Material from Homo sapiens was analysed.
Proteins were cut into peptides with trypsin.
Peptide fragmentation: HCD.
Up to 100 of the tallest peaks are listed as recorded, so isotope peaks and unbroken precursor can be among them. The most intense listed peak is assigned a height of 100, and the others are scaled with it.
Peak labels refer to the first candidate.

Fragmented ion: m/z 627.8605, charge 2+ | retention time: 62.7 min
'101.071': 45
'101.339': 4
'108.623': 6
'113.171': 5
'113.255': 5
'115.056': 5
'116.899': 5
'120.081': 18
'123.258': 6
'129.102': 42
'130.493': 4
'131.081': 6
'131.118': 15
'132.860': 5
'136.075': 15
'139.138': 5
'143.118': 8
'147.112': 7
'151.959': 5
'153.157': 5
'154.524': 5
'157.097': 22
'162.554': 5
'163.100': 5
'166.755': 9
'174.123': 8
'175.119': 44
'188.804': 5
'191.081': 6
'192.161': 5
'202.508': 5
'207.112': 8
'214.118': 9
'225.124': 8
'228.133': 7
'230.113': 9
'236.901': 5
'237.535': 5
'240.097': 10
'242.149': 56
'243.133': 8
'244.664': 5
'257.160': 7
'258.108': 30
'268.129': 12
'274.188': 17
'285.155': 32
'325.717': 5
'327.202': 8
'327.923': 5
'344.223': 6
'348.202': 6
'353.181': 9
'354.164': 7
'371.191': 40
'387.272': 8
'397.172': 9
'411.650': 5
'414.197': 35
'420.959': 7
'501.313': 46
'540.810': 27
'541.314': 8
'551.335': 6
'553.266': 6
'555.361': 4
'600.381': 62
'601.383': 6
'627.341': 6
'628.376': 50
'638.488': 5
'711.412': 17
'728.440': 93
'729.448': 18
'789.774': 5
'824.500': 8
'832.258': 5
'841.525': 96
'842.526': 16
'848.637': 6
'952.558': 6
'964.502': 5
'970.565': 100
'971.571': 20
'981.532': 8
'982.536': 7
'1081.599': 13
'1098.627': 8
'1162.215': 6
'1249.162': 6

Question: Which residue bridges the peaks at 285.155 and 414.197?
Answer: It works out to 129.042, which fits glutamate (E) (residue mass 129.043).

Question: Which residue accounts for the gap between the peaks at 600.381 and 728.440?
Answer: That is a gap of 128.059, so it matches glutamine (Q) (residue mass 128.059).

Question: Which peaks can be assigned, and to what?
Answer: 101.071 imm. Q, 129.102 a_1, 157.097 b_1, 175.119 y_1, 214.118 internal VN, 225.124 internal EL-H2O, 228.133 internal QV, 230.113 internal QE-CO, 240.097 internal QE-H2O, 242.149 internal LQ, 243.133 internal EL, 257.160 a_2, 258.108 internal QE, 268.129 b_2-NH3, 274.188 y_2, 285.155 b_2, 327.202 internal VNL, 353.181 internal QEL-H2O, 371.191 internal QEL, 387.272 y_3, 397.172 b_3-NH3, 414.197 b_3, 501.313 y_4, 540.810 y_9-H2O^2, 541.314 y_9-H2O^2 isotope, 600.381 y_5, 601.383 y_5 isotope, 711.412 y_6-NH3, 728.440 y_6, 729.448 y_6 isotope, 824.500 y_7-NH3, 841.525 y_7, 842.526 y_7 isotope, 952.558 y_8-H2O, 964.502 b_8-NH3, 970.565 y_8, 971.571 y_8 isotope, 981.532 b_8, 982.536 b_8 isotope, 1081.599 y_9-NH3, 1098.627 y_9

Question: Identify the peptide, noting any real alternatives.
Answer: [+43.0058]-LQELQVNLVR (confidence 99%)